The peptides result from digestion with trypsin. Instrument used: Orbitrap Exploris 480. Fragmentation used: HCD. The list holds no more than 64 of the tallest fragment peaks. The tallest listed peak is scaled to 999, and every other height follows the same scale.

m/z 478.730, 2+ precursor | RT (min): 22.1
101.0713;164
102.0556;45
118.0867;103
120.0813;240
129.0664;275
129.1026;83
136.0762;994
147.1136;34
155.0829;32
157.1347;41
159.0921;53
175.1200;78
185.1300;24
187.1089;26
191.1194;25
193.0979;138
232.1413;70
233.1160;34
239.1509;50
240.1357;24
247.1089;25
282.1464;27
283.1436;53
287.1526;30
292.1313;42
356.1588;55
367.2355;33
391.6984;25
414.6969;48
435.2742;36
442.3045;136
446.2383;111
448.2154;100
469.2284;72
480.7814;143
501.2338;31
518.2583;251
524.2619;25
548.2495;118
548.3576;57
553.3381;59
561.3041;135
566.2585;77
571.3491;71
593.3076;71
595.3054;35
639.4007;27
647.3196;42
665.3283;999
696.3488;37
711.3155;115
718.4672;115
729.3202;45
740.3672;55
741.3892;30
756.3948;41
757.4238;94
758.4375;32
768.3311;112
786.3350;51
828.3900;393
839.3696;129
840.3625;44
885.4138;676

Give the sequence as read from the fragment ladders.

At charge 2+, a precursor m/z of 478.730 gives a neutral mass of 955.445 Da.

Series: y; read from: C-terminus; start: water plus a proton (19.018):
y1 118.0867: +99.0689 = V
y2 233.1160: +115.0293 = D
y4 518.2583: +285.1423 = tentatively E + R, or V + W, order unknown
y5 665.3283: +147.0700 = F
y6 828.3900: +163.0617 = Y
y7 885.4138: +57.0238 = G
From the last y ion up to MH+: 71.04 = A

Reading from the N-terminal end, the b series starts at a proton (1.007):
b 129.0664: +128.0591 = tentatively Q, or A + G, order unknown
b 292.1313: +163.0649 = Y
b 595.3054: +303.1741 = tentatively F + R, order unknown
b 839.3696: +244.0642 = tentatively D + E, order unknown
Final b -> MH+ less water: 99.07 = V

From b 595.3054, y 518.2583 and the neutral mass: 156.10 = R
From b 595.3054, y 233.1160 and the neutral mass: 129.04 = E

The spectrum is assigned to AGYFREDV, calculated mass 955.440 Da.

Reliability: 0.99
Matched peaks:
a2+	101.0713
imm(E)	102.0556
y1+	118.0867
imm(F)	120.0813
b2+	129.0664
imm(Y)	136.0762
y2+	233.1160
b3+	292.1313
y6++	414.6969
y4-NH3+	501.2338
y4+	518.2583
int GYFR	524.2619
int FRED	548.2495
b5+	595.3054
y5-H2O+	647.3196
y5+	665.3283
y6+	828.3900
b7+	839.3696
y7+	885.4138